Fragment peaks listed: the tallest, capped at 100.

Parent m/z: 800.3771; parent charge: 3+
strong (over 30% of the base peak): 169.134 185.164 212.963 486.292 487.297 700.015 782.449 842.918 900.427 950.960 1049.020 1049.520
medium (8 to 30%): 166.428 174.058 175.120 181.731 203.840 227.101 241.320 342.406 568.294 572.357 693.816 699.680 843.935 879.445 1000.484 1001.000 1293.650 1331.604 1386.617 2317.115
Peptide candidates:
1. (+42.01)-MEPVTDSGDRPGAPAASGLSASQR - 90%
Chemical formula: C97H159N31O38S; Precursor error: -3.7 ppm; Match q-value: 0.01; From protein: Guided entry of tail-anchored proteins factor (CAMLG, Q32LF9); Position in protein: 1-24; Residues whose order the peaks leave open: S7-Q23
Marked peaks:
950.96: y20²⁺
1049.52: y22²⁺ iso1
1049.02: y22²⁺
842.92: y18²⁺
700.02: y22³⁺ iso1
900.43: y19²⁺
1000.48: y21²⁺
699.68: y22³⁺
175.12: y1
174.06: b1

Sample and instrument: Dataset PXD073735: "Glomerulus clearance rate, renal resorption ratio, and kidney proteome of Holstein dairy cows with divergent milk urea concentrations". Origin (species): Bos taurus. Experimental condition: strain: German Holstein; material: kidney cortex and medulla; medium: total mixed ration, 15% crude protein. The proteins were cleaved with trypsin. The data come from Q Exactive HF.